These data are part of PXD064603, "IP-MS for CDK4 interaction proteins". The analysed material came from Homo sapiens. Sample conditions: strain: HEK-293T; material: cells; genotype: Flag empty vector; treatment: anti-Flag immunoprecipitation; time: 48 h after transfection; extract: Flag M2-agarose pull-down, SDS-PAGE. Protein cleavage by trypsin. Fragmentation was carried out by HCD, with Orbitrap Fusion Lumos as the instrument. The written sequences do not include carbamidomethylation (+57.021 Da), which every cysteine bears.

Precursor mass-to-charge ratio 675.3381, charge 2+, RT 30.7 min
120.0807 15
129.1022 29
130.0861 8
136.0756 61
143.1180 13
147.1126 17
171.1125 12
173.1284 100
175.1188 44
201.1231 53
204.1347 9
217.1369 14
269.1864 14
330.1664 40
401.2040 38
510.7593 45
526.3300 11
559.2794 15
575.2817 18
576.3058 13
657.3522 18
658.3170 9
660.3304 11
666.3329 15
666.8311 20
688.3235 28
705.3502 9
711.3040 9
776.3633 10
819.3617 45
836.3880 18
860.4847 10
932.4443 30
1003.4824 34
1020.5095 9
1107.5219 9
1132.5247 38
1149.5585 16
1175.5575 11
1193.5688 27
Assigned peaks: y1 +R (175.1188) | y4 +MNR (576.3058) | y5 +E (705.3502) | y6 +M (836.3880) | y8 +AL (1020.5095) | y8 2+ (510.7593) | y9 +E (1149.5585) | y9 2+ (575.2817) | b2 +SI (201.1231) | b3 +E (330.1664) | b4 +A (401.2040) | b10 (1175.5575) | y4-NH3 (559.2794) | y5-NH3 (688.3235) | y6-NH3 (819.3617) | y7-NH3 (932.4443) | y8-NH3 (1003.4824) | y9-NH3 (1132.5247) | a2 (173.1284) | precursor-H2O 2+ (666.3329) | precursor-NH3 2+ (666.8311)
Candidate: SIEALMEMNRR - 0.99
Elemental formula: C54H96N18O18S2
Calculated monoisotopic mass: 1348.6591 Da
Precursor error: +1.9 ppm
Matched intensity: 68%
Bonds covered: 7 of 10
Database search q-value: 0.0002
Source protein: Disks large homolog 3 (DLG3, Q92796)
Position in protein: 747-757
Species: Homo sapiens
Order not shown by the fragments: S1-I2, M8-R10